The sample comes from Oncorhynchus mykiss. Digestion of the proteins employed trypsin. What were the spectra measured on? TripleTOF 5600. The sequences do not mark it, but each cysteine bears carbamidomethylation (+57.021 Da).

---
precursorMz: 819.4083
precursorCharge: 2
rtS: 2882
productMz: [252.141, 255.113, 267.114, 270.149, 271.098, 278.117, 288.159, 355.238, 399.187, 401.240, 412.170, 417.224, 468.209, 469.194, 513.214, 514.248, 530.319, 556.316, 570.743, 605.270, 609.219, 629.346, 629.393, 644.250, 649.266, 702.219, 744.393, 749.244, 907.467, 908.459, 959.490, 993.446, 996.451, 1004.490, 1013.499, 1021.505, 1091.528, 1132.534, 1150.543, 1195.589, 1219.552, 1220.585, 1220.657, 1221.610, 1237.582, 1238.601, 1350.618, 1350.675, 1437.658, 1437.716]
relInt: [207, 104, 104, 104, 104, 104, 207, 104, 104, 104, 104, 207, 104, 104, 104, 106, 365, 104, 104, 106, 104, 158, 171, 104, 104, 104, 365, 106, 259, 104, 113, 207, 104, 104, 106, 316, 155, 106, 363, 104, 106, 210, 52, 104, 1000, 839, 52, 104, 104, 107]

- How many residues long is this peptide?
  14 residues.

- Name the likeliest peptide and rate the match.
  ISSISENYDVIQNR (99%)

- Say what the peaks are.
  * 1237.582 = y10
* 744.393 = y6
* 1150.543 = y9
* 1021.505 = y8
* 907.467 = y7
* 288.159 = b3
* 417.224 = y3
* 1437.716 = y12
* 1132.534 = y9-H2O
* 1219.552 = y10-H2O
* 270.149 = b3-H2O
* 278.117 = internal NY
* 401.240 = b4
* 1004.490 = y8-NH3
* 1221.610 = b11
* 1350.675 = y11

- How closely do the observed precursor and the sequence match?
  Using the theoretical m/z of 819.4101, one obtains an error of -2.2 ppm.

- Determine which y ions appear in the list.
  y3, y6, y7, y8, y9, y10, y11 and y12.

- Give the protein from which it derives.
  EMILIN-1-like (LOC110505904, A0A8C7S876), residues 373 to 386 (shared; other genes: 1).

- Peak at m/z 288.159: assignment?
  Ion: b3. m/z: 288.159. Corresponds to the first 3 residues (ISS), charge 1+.